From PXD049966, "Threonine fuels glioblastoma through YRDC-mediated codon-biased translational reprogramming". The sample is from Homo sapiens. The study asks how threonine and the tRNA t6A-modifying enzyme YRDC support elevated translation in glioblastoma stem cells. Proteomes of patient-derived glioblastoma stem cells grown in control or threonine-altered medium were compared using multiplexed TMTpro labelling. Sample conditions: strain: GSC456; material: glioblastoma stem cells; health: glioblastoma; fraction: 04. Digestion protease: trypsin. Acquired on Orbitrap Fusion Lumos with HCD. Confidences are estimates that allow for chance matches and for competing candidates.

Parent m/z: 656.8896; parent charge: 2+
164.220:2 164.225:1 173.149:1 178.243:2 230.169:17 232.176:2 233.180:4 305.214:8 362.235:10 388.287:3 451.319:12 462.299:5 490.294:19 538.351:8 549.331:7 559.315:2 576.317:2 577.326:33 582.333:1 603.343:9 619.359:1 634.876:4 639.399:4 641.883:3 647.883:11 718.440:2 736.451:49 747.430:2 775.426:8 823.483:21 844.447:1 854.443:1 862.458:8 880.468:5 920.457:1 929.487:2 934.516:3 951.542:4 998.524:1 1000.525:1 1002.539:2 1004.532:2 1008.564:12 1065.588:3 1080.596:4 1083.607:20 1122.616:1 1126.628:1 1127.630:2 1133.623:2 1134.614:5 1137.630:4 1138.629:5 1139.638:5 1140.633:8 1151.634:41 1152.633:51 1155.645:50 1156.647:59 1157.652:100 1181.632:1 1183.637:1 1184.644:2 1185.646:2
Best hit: [+304.2071]-GQSPTSK[+304.2071] (99%)
Formula: C44[13C]14H99N11[15N]4O18
Precursor error: +0.2 ppm
Explained intensity: 32%
Protein: Tyrosine-protein phosphatase non-receptor type 13 (PTPN13, Q12923)
Protein positions: 1452-1458
Protein's organism: Homo sapiens
Neutral mass: 1311.765 Da
Fragment assignments:
164.220 2 none
164.225 1 none
173.149 1 none
178.243 2 none
230.169 17 none
232.176 2 none
233.180 4 none
305.214 8 cleaved tag
362.235 10 b1
388.287 3 none
451.319 12 y1
462.299 5 a2
490.294 19 b2
538.351 8 y2
549.331 7 a3
559.315 2 b3-H2O
576.317 2 none
577.326 33 b3
582.333 1 none
603.343 9 none
619.359 1 none
634.876 4 none
639.399 4 y3
641.883 3 none
647.883 11 precursor-H2O 2+
718.440 2 y4-H2O
736.451 49 y4
747.430 2 a5
775.426 8 b5
823.483 21 y5
844.447 1 b6-H2O
854.443 1 none
862.458 8 b6
880.468 5 none
920.457 1 none
929.487 2 none
934.516 3 y6-NH3
951.542 4 y6
998.524 1 none
1000.525 1 none
1002.539 2 none
1004.532 2 none
1008.564 12 none
1065.588 3 none
1080.596 4 none
1083.607 20 none
1122.616 1 none
1126.628 1 none
1127.630 2 none
1133.623 2 none
1134.614 5 none
1137.630 4 none
1138.629 5 none
1139.638 5 none
1140.633 8 none
1151.634 41 none
1152.633 51 none
1155.645 50 none
1156.647 59 none
1157.652 100 none
1181.632 1 none
1183.637 1 none
1184.644 2 none
1185.646 2 none